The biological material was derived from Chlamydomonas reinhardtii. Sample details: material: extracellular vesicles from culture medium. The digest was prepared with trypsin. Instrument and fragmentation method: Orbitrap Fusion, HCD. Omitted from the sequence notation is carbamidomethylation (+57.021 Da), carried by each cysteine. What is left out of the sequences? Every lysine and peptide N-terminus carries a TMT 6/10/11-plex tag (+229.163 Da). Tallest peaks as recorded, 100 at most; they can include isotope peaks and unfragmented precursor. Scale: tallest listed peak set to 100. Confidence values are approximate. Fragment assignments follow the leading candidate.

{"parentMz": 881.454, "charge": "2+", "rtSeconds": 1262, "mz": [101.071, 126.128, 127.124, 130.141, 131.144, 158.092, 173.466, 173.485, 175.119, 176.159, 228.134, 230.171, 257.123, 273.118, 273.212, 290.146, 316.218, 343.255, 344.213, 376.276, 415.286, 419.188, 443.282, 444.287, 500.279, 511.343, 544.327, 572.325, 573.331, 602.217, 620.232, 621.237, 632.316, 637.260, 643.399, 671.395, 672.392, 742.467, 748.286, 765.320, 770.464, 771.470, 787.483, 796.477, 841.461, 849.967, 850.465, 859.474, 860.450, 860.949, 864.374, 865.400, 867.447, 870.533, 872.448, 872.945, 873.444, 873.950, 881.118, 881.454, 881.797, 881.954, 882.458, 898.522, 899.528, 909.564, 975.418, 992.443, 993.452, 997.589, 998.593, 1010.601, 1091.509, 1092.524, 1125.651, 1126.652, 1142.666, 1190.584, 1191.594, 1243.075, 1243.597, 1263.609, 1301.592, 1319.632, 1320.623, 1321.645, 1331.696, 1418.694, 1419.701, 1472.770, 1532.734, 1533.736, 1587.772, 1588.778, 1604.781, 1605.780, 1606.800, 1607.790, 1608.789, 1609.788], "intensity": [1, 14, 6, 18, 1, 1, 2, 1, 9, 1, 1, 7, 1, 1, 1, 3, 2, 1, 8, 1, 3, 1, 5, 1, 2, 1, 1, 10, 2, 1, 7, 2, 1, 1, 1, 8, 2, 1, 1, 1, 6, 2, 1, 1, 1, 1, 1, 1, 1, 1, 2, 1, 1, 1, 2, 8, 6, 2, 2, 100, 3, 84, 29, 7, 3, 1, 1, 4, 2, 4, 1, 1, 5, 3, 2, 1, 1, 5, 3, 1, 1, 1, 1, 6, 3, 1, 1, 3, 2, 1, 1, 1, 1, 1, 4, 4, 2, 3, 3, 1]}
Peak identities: 175.119 y1 +R, 290.146 y2 +D, 419.188 y3 +E, 637.260 y4 +W(+31.99), 765.320 y5 +Q, 864.374 y6 +V, 992.443 y7 +Q, 1091.509 y8 +V, 1190.584 y9 +V, 1319.632 y10 +E, 1418.694 y11 +V, 344.213 b1 +N, 443.282 b2 +V, 572.325 b3 +E, 671.395 b4 +V, 770.464 b5 +V, 898.522 b6 +Q, 997.589 b7 +V, 1125.651 b8 +Q, 1472.770 b10 +W(+31.99)E, 1587.772 b11 +D, 158.092 y1-NH3, 273.118 y2-NH3, 620.232 y4-NH3, 748.286 y5-NH3, 975.418 y7-NH3, 316.218 a1, 415.286 a2, 544.327 a3, 643.399 a4, 742.467 a5, 872.448 precursor-H2O²⁺, 872.945 precursor-NH3²⁺, 881.454 precursor²⁺, 228.134 VQ internal, 101.071 imm. Q, 230.171 cleaved tag, 126.128 tag reporter, 127.124 tag reporter, 130.141 tag reporter, 131.144 tag reporter, 444.287 b2 M+1, 573.331 b3 M+1, 621.237 y4-NH3 M+1, 672.392 b4 M+1, 771.470 b5 M+1, 873.444 precursor-NH3²⁺ M+1, 873.950 precursor-NH3²⁺ M+2, 881.954 precursor²⁺ M+1, 882.458 precursor²⁺ M+2, 899.528 b6 M+1, 993.452 y7 M+1, 998.593 b7 M+1, 1126.652 b8 M+1, 1191.594 y9 M+1, 1419.701 y11 M+1, 1588.778 b11 M+1
Matches:
* NVEVVQVQW(+31.99)EDR: 0.90
PTMs: dioxidation on W9
Formula: C73[13C]4H121N20[15N]O26
Matched intensity: 87%
Bonds covered: 11 of 11
Protein match: Pherophorin domain-containing protein (CHLRE_06g272250v5, A0A2K3DNE7)
Location: 482-493
Taxon: Chlamydomonas reinhardtii